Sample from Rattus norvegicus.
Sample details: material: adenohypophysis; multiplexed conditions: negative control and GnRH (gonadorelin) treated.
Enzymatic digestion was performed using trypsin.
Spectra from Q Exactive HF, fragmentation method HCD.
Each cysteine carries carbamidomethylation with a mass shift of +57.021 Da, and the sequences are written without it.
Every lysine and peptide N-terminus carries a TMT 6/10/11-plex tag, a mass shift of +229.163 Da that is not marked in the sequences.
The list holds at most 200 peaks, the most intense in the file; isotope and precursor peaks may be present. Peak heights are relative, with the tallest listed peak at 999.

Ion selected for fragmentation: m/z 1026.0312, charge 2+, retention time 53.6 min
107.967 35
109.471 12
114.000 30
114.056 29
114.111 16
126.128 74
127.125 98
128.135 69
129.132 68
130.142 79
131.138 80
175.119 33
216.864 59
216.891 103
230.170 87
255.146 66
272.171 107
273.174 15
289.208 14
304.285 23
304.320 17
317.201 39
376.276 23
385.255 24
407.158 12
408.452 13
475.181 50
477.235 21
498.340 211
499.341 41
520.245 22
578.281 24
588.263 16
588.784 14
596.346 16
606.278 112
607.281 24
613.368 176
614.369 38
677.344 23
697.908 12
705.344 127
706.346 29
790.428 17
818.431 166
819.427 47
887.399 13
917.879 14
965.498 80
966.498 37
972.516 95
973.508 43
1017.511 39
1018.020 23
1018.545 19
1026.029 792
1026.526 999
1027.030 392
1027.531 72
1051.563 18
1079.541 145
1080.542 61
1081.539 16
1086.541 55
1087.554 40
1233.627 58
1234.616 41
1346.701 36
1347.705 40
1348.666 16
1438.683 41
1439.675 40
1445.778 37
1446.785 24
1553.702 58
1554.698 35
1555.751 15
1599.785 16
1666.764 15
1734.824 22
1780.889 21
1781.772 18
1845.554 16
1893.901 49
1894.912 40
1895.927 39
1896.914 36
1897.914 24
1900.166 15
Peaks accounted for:
y1+ +R 175.12
y2+ +P 272.17
y3+ +I 385.26
y4+ +I 498.34
y5+ +D 613.37
y8+ +PFD 972.52
y9+ +N 1086.54
y10+ +F 1233.63
y11+ +L 1346.70
y12+ +V 1445.78
b1+ +S 317.20
b2+ +C 477.24
b3+ +E 606.28
b4+ +V 705.34
b5+ +L 818.43
b6+ +F 965.50
b7+ +N 1079.54
b10+ +PFD 1438.68
b11+ +D 1553.70
y2-NH3+ 255.15
y5-NH3+ 596.35
b3-H2O+ 588.26
a1+ 289.21
a3+ 578.28
a4+ 677.34
a5+ 790.43
parent-NH3++ 1017.51
parent++ 1026.03
internal PFDD 475.18
intact tag 230.17
tag reporter 126.13
tag reporter 127.13
tag reporter 128.14
tag reporter 129.13
tag reporter 130.14
tag reporter 131.14
y2+ M+1 273.17
y4+ M+1 499.34
b3+ M+1 607.28
y5+ M+1 614.37
b4+ M+1 706.35
b5+ M+1 819.43
b6+ M+1 966.50
parent-NH3++ M+1 1018.02
parent++ M+1 1026.53
parent++ M+2 1027.03
parent++ M+3 1027.53
b7+ M+1 1080.54
b7+ M+2 1081.54
y9+ M+1 1087.55
y11+ M+1 1347.71
b10+ M+1 1439.68
y12+ M+1 1446.79
b11+ M+1 1554.70
Leading candidate: SCEVLFNPFDDIIPR
ID confidence: 99%
Not ruled out: nothing close
PTMs: only the fixed ones; Molecular formula: C90[13C]4H144N21[15N]O27S; Theoretical neutral mass: 2050.0397 Da; Error: +4.0 ppm; Bond coverage: 12 of 14; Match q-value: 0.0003; Protein: Spliceosome-associated protein CWC27 homolog (Cwc27, Q5XIB2); Residues: 163-177; Neutral mass: 2050.048 Da